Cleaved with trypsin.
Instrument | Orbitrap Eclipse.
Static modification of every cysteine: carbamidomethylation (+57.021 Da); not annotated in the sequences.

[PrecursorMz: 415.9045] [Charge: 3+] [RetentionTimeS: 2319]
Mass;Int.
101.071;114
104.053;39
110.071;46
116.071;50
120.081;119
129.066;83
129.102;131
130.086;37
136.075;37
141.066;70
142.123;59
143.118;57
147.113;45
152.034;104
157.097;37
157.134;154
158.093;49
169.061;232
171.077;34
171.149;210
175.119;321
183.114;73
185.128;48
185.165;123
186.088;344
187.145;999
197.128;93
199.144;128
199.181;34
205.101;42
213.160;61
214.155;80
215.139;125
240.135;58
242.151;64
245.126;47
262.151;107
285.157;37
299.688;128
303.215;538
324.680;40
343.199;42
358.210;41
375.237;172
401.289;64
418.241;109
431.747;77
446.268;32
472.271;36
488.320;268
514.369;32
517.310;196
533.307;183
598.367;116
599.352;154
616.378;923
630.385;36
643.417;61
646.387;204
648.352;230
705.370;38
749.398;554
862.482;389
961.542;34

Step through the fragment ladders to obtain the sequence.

For the precursor at m/z 415.9045 in charge state 3+, the neutral mass is 1244.692 Da.

y series (read from the C-terminus; start 19.018, water plus a proton):
y1 175.119: +156.101 = R
y2 303.215: +128.096 = K
y3 418.241: +115.026 = D
y4 517.310: +99.069 = V
y5 648.352: +131.042 = M
y6 749.398: +101.046 = T
y7 862.482: +113.084 = L/I
y8 961.542: +99.060 = V
Intact peptide (MH+) less the final y ion: 284.16 = a gap consistent with Q + R

b ions: N-terminus first, starting mass one proton (1.007):
b2 186.088: +185.081 = a gap consistent with A + N, or G + Q
b3 285.157: +99.069 = V

From these steps alone: (185.081 Da)VVLTMVDKR. Each L may be isoleucine.

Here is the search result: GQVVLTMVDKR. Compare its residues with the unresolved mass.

185.081: GQ, 185.080 by calculation
The whole peptide comes to 1244.691 Da, against 1244.692 measured.

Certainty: 99%
Labelled peaks:
101.071  immonium Q
104.053  immonium M
158.093  a2
169.061  b2-NH3
175.119  y1
186.088  b2
285.157  b3
303.215  y2
324.680  y5²⁺
343.199  int VDK
418.241  y3
431.747  y7²⁺
472.271  y8-H2O²⁺
517.310  y4
648.352  y5
749.398  y6
862.482  y7
961.542  y8